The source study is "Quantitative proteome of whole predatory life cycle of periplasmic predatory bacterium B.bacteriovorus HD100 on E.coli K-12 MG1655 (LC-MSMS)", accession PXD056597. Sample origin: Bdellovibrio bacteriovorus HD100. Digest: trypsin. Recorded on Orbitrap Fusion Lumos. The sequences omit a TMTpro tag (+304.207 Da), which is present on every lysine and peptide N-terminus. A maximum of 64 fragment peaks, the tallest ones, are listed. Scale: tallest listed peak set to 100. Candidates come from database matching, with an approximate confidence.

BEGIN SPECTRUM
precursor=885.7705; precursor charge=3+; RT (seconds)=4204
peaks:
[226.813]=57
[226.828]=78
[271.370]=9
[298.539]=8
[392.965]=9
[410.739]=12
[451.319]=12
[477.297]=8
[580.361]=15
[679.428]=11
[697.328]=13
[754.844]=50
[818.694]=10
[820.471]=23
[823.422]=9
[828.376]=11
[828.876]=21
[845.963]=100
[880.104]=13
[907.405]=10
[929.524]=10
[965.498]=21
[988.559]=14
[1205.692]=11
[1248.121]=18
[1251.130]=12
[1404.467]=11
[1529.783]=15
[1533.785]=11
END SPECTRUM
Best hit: RMSEQGMGPDDFASYVEK
Probability correct: 90%
Could also be: none
Chemical formula: C102[13C]14H181N25[15N]4O37S2
Calculated mass: 2654.2966 Da
Precursor mass error: -2.6 ppm
Measured neutral mass: 2654.290 Da
Order not shown by the fragments: R1-D10
Fragment assignments:
451.319 y1
580.361 y2
679.428 y3
929.524 y5
697.328 b10²⁺
754.844 b11²⁺
828.376 b12²⁺
907.405 b14²⁺
880.104 precursor-NH3³⁺
828.876 b12²⁺+i